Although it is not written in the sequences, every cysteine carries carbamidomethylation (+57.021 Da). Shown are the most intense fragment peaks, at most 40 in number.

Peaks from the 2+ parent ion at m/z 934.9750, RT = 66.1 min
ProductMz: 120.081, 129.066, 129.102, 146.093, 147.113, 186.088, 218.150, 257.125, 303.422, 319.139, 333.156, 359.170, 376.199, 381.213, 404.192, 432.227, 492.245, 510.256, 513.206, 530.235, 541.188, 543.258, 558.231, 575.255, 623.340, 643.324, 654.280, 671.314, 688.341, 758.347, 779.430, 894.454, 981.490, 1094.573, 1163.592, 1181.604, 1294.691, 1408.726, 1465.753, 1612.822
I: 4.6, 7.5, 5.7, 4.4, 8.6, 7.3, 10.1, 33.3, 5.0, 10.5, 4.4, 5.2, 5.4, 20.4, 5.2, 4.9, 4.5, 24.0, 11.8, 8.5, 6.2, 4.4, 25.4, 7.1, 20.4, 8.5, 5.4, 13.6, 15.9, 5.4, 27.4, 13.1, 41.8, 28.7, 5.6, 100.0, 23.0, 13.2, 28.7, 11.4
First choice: AGQFGNISLSDGVIEYAK
Reliability: 99%
Mods: none
Formula: C83H129N21O28
Calculated monoisotopic mass: 1867.9316 Da
Precursor error: +2.1 ppm
Intensity explained: 90%
Bond coverage: 15 of 17
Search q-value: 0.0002
Order not fixed by the main ion series: A1-G2, G12-V13
Annotation:
y(11): 1181.604
y(9): 981.490
b(3): 257.125
y(14): 1465.753
y(10): 1094.573
y(7): 779.430
b(6)-17: 558.231
y(4): 510.256
y(12): 1294.691
y(3): 381.213
y(5): 623.340
b(7): 688.341
b(7)-17: 671.314
y(13): 1408.726
y(8): 894.454
y(15): 1612.822
internal-FGN: 319.139
y(2): 218.150
y(1): 147.113
b(2): 129.066
internal-GQ: 186.088
b(6): 575.255
y(1)-18: 129.102
y(11)-18: 1163.592
a(4): 376.199
b(8)-17: 758.347
b(4): 404.192
internal-FGNI: 432.227
Imm-F: 120.081
y(4)-18: 492.245
internal-GQF: 333.156

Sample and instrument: Digestion of the proteins employed trypsin. The fragments were produced by HCD.